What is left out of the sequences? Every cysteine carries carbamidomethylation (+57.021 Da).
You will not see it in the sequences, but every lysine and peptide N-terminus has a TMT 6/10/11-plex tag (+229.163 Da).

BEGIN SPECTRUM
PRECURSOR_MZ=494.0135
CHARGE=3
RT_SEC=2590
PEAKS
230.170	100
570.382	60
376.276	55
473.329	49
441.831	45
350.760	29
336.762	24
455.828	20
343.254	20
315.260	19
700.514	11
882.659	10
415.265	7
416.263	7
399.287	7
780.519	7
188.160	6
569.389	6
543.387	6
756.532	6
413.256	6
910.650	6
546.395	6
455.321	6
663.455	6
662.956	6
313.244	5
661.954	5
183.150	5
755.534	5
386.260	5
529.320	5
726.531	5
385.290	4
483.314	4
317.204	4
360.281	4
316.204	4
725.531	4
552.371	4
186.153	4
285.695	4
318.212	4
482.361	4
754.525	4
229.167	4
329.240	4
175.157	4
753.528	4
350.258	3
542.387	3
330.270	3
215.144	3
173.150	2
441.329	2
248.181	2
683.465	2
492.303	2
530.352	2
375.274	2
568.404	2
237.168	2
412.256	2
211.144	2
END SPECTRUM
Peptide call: LKPLPPK
Match confidence: 99%
Modified residues: only the fixed ones
Monoisotopic mass: 1479.0157 Da
Mass error: +2.0 ppm
Cleavages seen: 6 of 6
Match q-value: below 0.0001
From protein: Titin (Ttn, A2ASS6)
Organism: Mus musculus
Neutral mass: 1479.019 Da
Interpreted peaks: y_1 (376.276), y_2 (473.329), y_2(2+) (237.168), y_3 (570.382), y_3(2+) (285.695), y_4 (683.465), y_5 (780.519), y_6(2+) (569.389), b_1 (343.254), b_2 (700.514), b_2(2+) (350.760), b_3(2+) (399.287), b_4 (910.650), b_4(2+) (455.828), y_2-H2O (455.321), y_3-H2O (552.371), a_1 (315.260), a_4 (882.659), internal-PL-CO (183.150), internal-PL (211.144), internal-KPL (568.404), tag ion (230.170)

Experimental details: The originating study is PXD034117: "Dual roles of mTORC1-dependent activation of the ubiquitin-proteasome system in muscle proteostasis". The sample comes from Mus musculus. Conditions of this sample: material: skeletal muscle. The proteins were cleaved with trypsin. Recorded on Q Exactive HF.